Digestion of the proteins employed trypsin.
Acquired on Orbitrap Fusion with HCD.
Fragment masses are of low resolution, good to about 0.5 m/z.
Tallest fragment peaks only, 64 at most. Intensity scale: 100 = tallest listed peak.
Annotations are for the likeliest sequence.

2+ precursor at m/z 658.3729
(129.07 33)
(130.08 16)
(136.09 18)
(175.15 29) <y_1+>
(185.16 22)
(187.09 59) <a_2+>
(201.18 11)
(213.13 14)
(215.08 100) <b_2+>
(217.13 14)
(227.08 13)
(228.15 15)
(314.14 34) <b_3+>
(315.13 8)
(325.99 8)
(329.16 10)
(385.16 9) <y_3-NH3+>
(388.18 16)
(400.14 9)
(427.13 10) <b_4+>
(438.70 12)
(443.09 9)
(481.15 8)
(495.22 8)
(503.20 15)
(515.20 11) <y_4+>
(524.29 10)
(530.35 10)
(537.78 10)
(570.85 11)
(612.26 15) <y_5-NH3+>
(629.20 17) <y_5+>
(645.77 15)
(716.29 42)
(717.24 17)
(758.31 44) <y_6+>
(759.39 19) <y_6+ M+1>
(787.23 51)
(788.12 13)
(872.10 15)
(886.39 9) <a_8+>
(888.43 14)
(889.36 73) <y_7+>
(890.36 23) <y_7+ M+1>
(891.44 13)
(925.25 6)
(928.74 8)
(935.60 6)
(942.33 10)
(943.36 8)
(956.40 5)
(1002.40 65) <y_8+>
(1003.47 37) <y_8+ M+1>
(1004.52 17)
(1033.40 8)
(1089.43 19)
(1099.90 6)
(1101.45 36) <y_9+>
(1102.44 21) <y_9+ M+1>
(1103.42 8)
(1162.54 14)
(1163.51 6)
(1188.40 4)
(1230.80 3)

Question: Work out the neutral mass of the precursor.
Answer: Multiplying (m/z − 1.00728) by 2 gives a neutral mass of 1314.731 Da.

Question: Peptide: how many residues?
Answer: A total of 11 residues.

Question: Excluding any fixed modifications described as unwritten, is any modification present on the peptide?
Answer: No modification to report.

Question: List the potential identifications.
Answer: TLVLMENINLR
Confidence: 0.99

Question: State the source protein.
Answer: Dolichyl-diphosphooligosaccharide--protein glycosyltransferase 48 kDa subunit (ddost, Q6GNR9), residues 29 to 39 (other genes whose proteins hold it: 1).

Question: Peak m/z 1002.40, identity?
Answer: m/z 1002.40 is y_8+: the last 8 residues (LMENINLR), charge 1+.

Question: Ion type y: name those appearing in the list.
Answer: y1, y4, y5, y6, y7, y8 and y9.

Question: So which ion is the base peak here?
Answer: Assignment for m/z 215.08: b_2+, i.e. the first 2 residues (TL), charge 1+.